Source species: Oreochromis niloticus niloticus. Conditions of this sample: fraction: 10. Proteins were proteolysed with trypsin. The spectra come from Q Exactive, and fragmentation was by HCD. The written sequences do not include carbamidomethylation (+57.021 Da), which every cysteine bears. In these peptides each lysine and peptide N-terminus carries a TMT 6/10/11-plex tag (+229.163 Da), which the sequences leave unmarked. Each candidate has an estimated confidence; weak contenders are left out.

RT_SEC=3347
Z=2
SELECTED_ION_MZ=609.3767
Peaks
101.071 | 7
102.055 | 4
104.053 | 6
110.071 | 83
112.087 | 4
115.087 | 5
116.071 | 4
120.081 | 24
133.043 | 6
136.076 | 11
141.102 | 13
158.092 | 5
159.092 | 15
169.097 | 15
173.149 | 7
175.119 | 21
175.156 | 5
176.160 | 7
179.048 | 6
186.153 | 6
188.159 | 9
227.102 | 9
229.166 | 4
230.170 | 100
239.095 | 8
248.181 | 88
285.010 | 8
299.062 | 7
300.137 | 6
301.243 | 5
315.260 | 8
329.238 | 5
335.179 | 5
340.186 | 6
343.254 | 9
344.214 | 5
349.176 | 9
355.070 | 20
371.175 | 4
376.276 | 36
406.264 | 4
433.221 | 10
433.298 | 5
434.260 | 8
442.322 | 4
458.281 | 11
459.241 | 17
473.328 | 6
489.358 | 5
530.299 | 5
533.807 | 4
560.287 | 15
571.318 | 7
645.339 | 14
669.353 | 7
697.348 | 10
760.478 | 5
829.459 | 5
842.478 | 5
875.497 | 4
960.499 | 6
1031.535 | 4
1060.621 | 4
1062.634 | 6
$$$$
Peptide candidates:
#1 LDVGLDK: likely
Assignments: 230.170 [intact tag], 376.276 [y1], 458.281 [b2], 343.254 [b1], 315.260 [a1], 842.478 [b6], 760.478 [y5], 875.497 [y6]